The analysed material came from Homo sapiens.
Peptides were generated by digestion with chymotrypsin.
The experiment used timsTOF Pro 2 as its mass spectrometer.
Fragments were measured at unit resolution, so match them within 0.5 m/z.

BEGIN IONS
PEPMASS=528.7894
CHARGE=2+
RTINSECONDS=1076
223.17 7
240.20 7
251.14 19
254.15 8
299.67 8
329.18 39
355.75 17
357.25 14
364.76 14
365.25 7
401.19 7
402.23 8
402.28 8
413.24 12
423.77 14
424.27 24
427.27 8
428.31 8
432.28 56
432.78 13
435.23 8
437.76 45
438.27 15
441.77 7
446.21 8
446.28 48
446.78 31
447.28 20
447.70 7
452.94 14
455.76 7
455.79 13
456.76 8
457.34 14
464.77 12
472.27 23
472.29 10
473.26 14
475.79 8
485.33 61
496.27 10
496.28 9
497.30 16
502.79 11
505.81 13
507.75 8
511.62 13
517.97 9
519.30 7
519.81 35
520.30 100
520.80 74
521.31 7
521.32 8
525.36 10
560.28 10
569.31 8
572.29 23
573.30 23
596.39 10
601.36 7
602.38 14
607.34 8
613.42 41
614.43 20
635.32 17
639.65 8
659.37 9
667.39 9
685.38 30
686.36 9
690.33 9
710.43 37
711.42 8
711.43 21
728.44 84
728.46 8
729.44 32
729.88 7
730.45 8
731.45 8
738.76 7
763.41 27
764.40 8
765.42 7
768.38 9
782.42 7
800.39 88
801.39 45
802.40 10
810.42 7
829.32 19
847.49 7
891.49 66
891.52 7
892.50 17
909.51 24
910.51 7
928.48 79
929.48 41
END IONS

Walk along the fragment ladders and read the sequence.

Precursor m/z 528.7894 at 2+ works out to 1055.564 Da neutral mass.

y series | from C-terminus | start H2O + H+ (19.018):
y2 329.18: +310.16 = a gap that could be F + Y, or M(+15.99) + Y
y4 572.29: +243.11 = a gap that could be D + K/Q, or E + N, or G + W, or R + S
y5 685.38: +113.09 = L/I
y6 800.39: +115.01 = D
y7 928.48: +128.09 = K/Q
Last y -> MH+ (whole peptide): 128.09 = K/Q

b ions in order from the N-terminus, measured from a proton (1.007):
b ion 485.33: +484.32 = a gap (residues unknown)
b ion 613.42: +128.09 = K/Q
b ion 728.44: +115.02 = D
b ion 891.49: +163.05 = Y
Gap from the last b ion to MH+ - H2O: 147.07 = F

The match is the peptide KKDLKDYF. Its calculated mass is 1055.565 Da. These steps cannot tell L from I or K from Q.

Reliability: near certain, 99%
Peak annotations:
| m/z | ion |
|---|---|
| 329.18 | y2 |
| 572.29 | y4 |
| 685.38 | y5 |
| 800.39 | y6 |
| 928.48 | y7 |
| 464.77 | y7++ |
| 485.33 | b4 |
| 613.42 | b5 |
| 728.44 | b6 |
| 891.49 | b7 |
| 446.28 | b7++ |
| 667.39 | y5-H2O |
| 782.42 | y6-H2O |
| 240.20 | b2-NH3 |
| 596.39 | b5-NH3 |
| 710.43 | b6-H2O |
| 519.81 | parent-H2O++ |
| 614.43 | b5 13C |
| 686.36 | y5 13C |
| 801.39 | y6 13C |
| 929.48 | y7 13C |